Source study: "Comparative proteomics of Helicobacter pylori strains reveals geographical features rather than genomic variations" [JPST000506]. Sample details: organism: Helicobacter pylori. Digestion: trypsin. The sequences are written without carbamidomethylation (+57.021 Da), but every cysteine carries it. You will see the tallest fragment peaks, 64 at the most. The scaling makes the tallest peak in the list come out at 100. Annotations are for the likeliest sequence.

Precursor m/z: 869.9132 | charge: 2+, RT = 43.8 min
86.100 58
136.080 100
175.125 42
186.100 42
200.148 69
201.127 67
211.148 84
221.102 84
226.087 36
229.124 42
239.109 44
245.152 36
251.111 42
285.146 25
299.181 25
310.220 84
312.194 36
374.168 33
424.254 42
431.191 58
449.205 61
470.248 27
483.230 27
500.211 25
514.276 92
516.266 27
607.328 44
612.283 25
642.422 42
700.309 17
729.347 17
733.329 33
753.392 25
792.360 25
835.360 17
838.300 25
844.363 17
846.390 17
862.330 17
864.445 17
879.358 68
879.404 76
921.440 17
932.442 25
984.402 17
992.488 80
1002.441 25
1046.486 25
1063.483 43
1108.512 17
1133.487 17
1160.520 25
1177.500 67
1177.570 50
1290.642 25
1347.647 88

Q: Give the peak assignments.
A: 175.125 is y1 +R; 514.276 is y4 +TTH; 792.360 is y6 +YD; 879.404 is y7 +S; 992.488 is y8 +I; 1063.483 is y9 +A; 1177.570 is y10 +N; 1290.642 is y11 +I; 1347.647 is y12 +G; 229.124 is b2 +EV; 449.205 is b4 +YG; 612.283 is y5-NH3; 1046.486 is y9-NH3; 1160.520 is y10-NH3; 374.168 is b3-H2O; 431.191 is b4-H2O; 729.347 is b7-H2O; 201.127 is a2

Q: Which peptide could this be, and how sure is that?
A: EVYGINAISYDTTHR, probability 0.99